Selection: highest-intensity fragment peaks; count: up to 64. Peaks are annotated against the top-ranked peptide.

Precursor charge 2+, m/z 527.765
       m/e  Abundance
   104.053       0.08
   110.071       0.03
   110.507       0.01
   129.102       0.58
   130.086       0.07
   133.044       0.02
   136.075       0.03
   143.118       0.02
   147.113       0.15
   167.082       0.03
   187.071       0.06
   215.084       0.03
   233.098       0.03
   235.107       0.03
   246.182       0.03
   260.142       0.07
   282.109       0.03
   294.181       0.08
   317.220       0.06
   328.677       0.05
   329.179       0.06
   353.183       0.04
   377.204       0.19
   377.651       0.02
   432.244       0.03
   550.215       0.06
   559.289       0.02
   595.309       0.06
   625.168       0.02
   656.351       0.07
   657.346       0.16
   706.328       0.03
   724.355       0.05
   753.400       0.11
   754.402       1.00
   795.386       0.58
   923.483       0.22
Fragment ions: y1 at 147.11; y2 at 246.18; y3 at 317.22; y4 at 432.24; y5 at 595.31; y6 at 724.36; y7 at 795.39; y8 at 923.48; b2 at 260.14; y1-H2O at 129.10; y1-NH3 at 130.09; y6-H2O at 706.33; Imm-M at 104.05; Imm-Y at 136.08
Call: MKAEYDAVK
Conf.: 0.99
Molecular formula: C46H75N11O15S | Theoretical neutral mass: 1053.5165 Da | Intensity explained: 48% | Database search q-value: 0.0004 | Residues whose order the peaks leave open: none

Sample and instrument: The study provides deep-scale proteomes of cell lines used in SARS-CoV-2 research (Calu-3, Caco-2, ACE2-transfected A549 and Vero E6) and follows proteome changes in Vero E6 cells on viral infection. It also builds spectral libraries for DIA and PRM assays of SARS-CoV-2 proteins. Enzyme: trypsin. For these measurements the instrument was Orbitrap Fusion Lumos.